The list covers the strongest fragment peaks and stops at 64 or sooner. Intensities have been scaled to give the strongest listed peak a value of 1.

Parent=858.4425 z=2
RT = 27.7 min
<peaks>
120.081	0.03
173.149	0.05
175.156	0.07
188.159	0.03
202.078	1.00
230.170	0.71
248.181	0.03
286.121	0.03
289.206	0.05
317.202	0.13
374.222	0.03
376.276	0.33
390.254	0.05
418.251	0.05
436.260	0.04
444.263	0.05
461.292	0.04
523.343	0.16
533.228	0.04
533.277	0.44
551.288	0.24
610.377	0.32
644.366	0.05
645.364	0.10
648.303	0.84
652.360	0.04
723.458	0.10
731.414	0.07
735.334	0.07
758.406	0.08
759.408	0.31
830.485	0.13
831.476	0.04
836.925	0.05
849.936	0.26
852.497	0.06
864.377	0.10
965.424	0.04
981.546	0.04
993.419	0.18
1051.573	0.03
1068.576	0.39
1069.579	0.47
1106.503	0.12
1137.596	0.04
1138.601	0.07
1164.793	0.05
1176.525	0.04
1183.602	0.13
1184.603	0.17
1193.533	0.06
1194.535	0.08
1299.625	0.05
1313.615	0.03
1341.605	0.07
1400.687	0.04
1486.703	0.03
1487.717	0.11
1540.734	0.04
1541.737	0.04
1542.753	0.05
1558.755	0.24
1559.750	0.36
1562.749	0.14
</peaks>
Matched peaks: 376.276 is y1 +K(tmt) | 523.343 is y2 +F | 610.377 is y3 +S | 723.458 is y4 +I | 852.497 is y5 +E | 981.546 is y6 +E | 1068.576 is y7 +S | 1183.602 is y8 +N(deam) | 317.202 is b1 +(tmt)-S | 418.251 is b2 +T | 533.277 is b3 +D | 648.303 is b4 +N(deam) | 735.334 is b5 +S | 864.377 is b6 +E | 993.419 is b7 +E | 1106.503 is b8 +I | 1193.533 is b9 +S | 289.206 is a1 | 390.254 is a2 | 965.424 is a7 | 120.081 is immonium F | 230.170 is intact tag | 1069.579 is y7 iso1 | 1184.603 is y8 iso1
Best match: (tmt)-STDN(deam)SEEISFK(tmt)
Probability correct: 0.99
Modifications: a TMT 6/10/11-plex tag on the N-terminus, deamidation on N4 and a TMT 6/10/11-plex tag on K11
Molecular formula: C68[13C]8H120N14[15N]2O28
Calculated monoisotopic mass: 1714.8667 Da
Mass error: +2.2 ppm
Intensity explained: 54%
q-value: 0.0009
Measured neutral mass: 1714.870 Da
Residues the ladder does not order: none

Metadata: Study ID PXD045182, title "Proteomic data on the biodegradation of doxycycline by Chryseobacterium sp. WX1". The sample comes from Chryseobacterium sp. P567. Experimental condition: strain: WX1; material: cells; time: 24 h; medium: doxycycline degradation medium. Enzyme: trypsin. Peptides were fragmented with HCD and the spectra were recorded on Orbitrap Exploris 480.